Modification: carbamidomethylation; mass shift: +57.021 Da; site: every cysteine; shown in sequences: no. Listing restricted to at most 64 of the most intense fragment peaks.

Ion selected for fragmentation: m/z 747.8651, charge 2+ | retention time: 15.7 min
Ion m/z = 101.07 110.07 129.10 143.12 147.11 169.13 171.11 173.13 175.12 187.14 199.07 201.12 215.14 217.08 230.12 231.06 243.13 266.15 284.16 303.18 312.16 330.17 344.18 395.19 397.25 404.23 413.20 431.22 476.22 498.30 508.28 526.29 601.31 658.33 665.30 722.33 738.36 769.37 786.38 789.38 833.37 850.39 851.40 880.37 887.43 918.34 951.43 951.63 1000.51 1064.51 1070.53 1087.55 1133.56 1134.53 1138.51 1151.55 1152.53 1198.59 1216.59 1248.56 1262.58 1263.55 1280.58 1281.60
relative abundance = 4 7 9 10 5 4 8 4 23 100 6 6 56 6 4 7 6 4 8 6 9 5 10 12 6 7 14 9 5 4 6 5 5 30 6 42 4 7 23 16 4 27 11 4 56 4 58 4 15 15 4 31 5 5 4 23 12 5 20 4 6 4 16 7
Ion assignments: imm Q at 101.07, int SL-CO at 173.13, y1 at 175.12, a2 at 187.14, int ES-H2O at 199.07, int SL at 201.12, b2 at 215.14, int ES at 217.08, int TQ at 230.12, int LE at 243.13, y2 at 303.18, int LES-H2O at 312.16, int LES at 330.17, b3 at 344.18, y3 at 404.23, b4-H2O at 413.20, b4 at 431.22, y8^2 at 476.22, b5-H2O at 526.29, y5-CH4SO at 601.31, y6-CH4SO at 658.33, y5 at 665.30, y6 at 722.33, y7-CH4SO at 786.38, y7 at 850.39, y8-CH4SO at 887.43, y8 at 951.43, y9-CH4SO at 1000.51, y9 at 1064.51, y10-CH4SO at 1087.55, y10-NH3 at 1134.53, y10 at 1151.55, y11-CH4SO at 1216.59, y11-H2O at 1262.58, y11-NH3 at 1263.55, y11 at 1280.58
Leading candidate: TLESLTQGNM[Oxidation]TQR [0.99]
Modified residues: oxidation on M10
Elemental formula: C59H103N19O24S
Monoisotopic mass: 1493.7144 Da
Precursor mass error: +0.8 ppm
Explained intensity: 78%
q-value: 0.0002
Precursor neutral mass: 1493.716 Da

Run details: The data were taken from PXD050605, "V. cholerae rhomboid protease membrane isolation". organism=Vibrio cholerae O1 biovar El Tor str. N16961. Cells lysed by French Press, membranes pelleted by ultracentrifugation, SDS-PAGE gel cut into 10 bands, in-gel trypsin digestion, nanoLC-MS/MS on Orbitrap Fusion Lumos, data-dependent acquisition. Sample conditions: strain: N16961; material: membrane fraction; fraction: gel band 10. The digest was prepared with trypsin. Spectrometer: Orbitrap Fusion Lumos.